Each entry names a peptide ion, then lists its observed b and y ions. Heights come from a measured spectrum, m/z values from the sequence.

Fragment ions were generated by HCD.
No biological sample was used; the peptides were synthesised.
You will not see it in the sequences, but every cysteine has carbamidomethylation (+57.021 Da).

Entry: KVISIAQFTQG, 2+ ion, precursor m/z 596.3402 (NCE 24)
(204.0979 99%) (y2+)
(228.1707 10%) (b2+)
(305.1456 55%) (y3+)
(306.7076 2%) (b6++)
(341.2547 59%) (b3+)
(370.7369 11%) (b7++)
(428.2867 12%) (b4+)
(444.2711 17%) (b8++)
(452.2140 39%) (y4+)
(494.7949 37%) (b9++)
(541.3708 100%) (b5+)
(558.8242 20%) (b10++)
(580.2725 20%) (y5+)
(612.4079 35%) (b6+)
(651.3097 45%) (y6+)
(740.4665 75%) (b7+)
(764.3937 4%) (y7+)
(851.4258 17%) (y8+)
(887.5349 70%) (b8+)
(964.5098 5%) (y9+)
(988.5826 80%) (b9+)

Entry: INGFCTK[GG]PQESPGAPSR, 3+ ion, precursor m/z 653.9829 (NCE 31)
(175.1190 8%) (y1+)
(228.1343 21%) (b2+)
(285.1557 14%) (b3+)
(292.6612 36%) (y6++)
(336.1772 3%) (y7++)
(359.2037 22%) (y3+)
(430.2408 4%) (y4+)
(487.2623 17%) (y5+)
(513.2542 28%) (y10++)
(584.3151 100%) (y6+)
(634.3231 10%) (y11++)
(671.3471 37%) (y7+)
(684.8469 3%) (y12++)
(764.8622 6%) (y13++)
(800.3897 37%) (y8+)
(801.3725 14%) (b14++)
(866.9072 40%) (y15++)
(923.9286 5%) (y16++)
(928.4483 11%) (y9+)
(935.4404 9%) (b7+)
(1025.5011 82%) (y10+)

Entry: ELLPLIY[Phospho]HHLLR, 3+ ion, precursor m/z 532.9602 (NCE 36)
(175.1190 63%) (y1+)
(243.1339 65%) (b2+)
(269.6766 14%) (y4++)
(288.2030 28%) (y2+)
(338.2061 13%) (y5++)
(356.2180 6%) (b3+)
(401.2871 37%) (y3+)
(459.7209 36%) (y6++)
(516.2629 91%) (y7++)
(538.3460 72%) (y4+)
(572.8050 81%) (y8++)
(621.3314 100%) (y9++)
(675.4049 34%) (y5+)
(918.4346 65%) (y6+)
(1031.5187 52%) (y7+)
(1144.6027 23%) (y8+)

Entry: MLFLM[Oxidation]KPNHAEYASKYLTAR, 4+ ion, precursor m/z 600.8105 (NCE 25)
(245.1318 14%) (b2+)
(312.1792 1%) (y5++)
(347.2037 3%) (y3+)
(392.2002 4%) (b3+)
(460.2878 3%) (y4+)
(536.7929 1%) (y9++)
(601.3142 100%) (y10++)
(623.3511 5%) (y5+)
(632.6526 6%) (y16+++)
(636.8328 2%) (y11++)
(670.3473 15%) (y17+++)
(719.3701 59%) (y18+++)
(757.0648 12%) (y19+++)
(810.9101 4%) (y14++)
(825.3943 1%) (b14++)